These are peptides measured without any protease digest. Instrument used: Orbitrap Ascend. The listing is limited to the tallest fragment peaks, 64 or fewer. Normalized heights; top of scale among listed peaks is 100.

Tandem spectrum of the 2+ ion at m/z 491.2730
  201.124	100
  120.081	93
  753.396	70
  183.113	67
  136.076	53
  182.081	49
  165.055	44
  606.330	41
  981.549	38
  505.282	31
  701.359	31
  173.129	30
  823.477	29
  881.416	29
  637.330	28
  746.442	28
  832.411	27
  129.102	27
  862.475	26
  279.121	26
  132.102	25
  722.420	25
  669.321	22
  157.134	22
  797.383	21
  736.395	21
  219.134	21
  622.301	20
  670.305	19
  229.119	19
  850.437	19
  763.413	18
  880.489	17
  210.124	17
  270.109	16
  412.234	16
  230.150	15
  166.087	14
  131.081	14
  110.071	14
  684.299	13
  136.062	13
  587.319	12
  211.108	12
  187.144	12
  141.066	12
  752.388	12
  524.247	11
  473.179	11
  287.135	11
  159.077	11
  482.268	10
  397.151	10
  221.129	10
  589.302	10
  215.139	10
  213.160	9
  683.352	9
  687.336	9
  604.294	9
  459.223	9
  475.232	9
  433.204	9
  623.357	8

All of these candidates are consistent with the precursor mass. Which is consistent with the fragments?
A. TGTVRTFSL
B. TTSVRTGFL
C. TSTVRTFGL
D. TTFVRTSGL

Answer: A

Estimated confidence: 99%
Peak annotations: imm(F) (120.081), a2 (131.081), y1 (132.102), b2-H2O (141.066), b2 (159.077), y2-H2O (201.124), y2 (219.134), y7 2+ (412.234), prec-H2O 2+ (482.268), y5-NH3 (606.330), y5 (623.357), y6 (722.420), b7 (763.413), y7 (823.477), b8 (850.437), y8-H2O (862.475), y8 (880.489)